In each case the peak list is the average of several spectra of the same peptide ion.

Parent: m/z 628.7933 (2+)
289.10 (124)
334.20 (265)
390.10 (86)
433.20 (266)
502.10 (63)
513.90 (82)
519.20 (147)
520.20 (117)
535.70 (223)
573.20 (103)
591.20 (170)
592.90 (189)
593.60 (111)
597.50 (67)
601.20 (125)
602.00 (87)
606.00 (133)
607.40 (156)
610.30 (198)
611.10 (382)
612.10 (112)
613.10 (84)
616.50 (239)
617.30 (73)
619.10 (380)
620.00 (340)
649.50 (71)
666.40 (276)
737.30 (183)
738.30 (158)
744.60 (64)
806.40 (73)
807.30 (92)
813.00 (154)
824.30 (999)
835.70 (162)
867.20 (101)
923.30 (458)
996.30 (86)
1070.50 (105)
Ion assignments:
y3 +ENK 390.10
y4 +E 519.20
y5 +F 666.40
y6 +A 737.30
y7 +S 824.30
y8 +V 923.30
y9 +F 1070.50
y9 2+ 535.70
b3 +DAF 334.20
b4 +V 433.20
b6 +SA 591.20
b8 +FE 867.20
b9 +E 996.30
y7-H2O 806.40
y7-NH3 807.30
b6-H2O 573.20
Best match: DAFVSAFEENK, confident, 99%
Mods: none
Intensity explained: 50%
Species: Schizosaccharomyces pombe
Order not shown by the fragments: D1-A2, N10-K11

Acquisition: Species sampled: Schizosaccharomyces pombe. MS2 fragmentation method: CID. Low-resolution MS/MS; allow 0.5 m/z on fragment masses.